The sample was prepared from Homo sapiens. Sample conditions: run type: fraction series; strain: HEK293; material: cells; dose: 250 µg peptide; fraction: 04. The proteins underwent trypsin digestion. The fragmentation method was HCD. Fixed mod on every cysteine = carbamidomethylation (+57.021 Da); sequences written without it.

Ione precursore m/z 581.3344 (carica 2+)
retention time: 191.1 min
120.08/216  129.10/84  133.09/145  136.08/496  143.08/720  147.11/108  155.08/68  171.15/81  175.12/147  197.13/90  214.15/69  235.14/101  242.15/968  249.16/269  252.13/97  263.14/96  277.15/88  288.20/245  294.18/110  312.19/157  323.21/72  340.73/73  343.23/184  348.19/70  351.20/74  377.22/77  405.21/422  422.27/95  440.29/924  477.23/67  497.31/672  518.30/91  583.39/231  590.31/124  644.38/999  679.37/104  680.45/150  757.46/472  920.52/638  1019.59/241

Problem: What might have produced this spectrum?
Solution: [+43.0058]-VVYIFGPPVK 99%

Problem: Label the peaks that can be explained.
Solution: 147.11 = y1 | 343.23 = y3 | 440.29 = y4 | 497.31 = y5 | 249.16 = y5++ | 644.38 = y6 | 757.46 = y7 | 920.52 = y8 | 1019.59 = y9 | 143.08 = b1 | 242.15 = b2 | 405.21 = b3 | 518.30 = b4 | 129.10 = y1-H2O | 422.27 = y4-H2O | 214.15 = a2 | 377.22 = a3 | 155.08 = internal GP | 197.13 = internal PV | 235.14 = internal VY-CO | 252.13 = internal GPP | 263.14 = internal VY | 277.15 = internal YI | 294.18 = internal PPV | 351.20 = internal GPPV | 120.08 = imm(F) | 136.08 = imm(Y)

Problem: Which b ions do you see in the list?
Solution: b1, b2, b3 and b4.

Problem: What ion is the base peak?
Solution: The ion y6 gives the peak at m/z 644.38; it corresponds to the last 6 residues (FGPPVK), charge 1+.